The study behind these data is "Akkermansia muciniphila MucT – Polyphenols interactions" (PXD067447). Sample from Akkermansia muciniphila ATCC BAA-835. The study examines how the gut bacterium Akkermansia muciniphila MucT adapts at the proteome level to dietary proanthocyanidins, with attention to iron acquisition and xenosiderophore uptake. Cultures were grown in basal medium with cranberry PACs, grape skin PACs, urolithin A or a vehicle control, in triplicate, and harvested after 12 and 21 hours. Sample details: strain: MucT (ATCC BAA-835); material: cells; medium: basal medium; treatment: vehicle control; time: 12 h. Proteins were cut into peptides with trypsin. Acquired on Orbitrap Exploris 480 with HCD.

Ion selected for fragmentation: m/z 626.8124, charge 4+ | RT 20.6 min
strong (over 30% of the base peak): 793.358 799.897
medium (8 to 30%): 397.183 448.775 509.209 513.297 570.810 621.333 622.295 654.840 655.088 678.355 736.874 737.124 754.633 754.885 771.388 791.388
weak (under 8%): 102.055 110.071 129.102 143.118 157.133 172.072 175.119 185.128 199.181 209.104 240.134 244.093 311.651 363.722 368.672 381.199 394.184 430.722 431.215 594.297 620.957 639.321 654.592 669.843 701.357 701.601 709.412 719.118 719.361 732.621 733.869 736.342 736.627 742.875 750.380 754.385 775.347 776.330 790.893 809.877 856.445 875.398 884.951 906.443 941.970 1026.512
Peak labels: 175.119 y1, 363.722 y7^2, 448.775 y9^2, 513.297 y10^2, 570.810 y11^2, 621.333 y12^2, 678.355 y13^2, 742.875 y14^2, 771.388 y15^2, 799.897 y16^2, 856.445 y17^2, 884.951 y18^2, 941.970 y19^2, 209.104 b2, 394.184 b4, 509.209 b5, 622.295 b6, 311.651 b6^2, 736.342 b7, 368.672 b7^2, 793.358 b8, 397.183 b8^2, 906.443 b9, 709.412 y7-NH3, 669.843 y13-NH3^2, 733.869 y14-H2O^2, 790.893 y16-H2O^2, 791.388 y16-NH3^2, 775.347 b8-H2O, 776.330 b8-NH3, 594.297 a6, 172.072 int NG, 244.093 int QD, 102.055 imm(E), 110.071 imm(H)
Likeliest peptide: HAGQDLNGIGGENTDEGLPVRAAGR
Assignment confidence: almost certain, 99%
Lower-ranked matches: none in contention
Elemental formula: C102H166N36O38; Monoisotopic mass: 2503.2164 Da; Cleavages seen: 16 of 24; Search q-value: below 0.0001; From protein: Peptidase M23 (Amuc_0253, B2UME7); Taxon: Akkermansia muciniphila; Measured neutral mass: 2503.220 Da; Order taken from the database: H1-A2, G3-Q4, G17-L18, P19-G24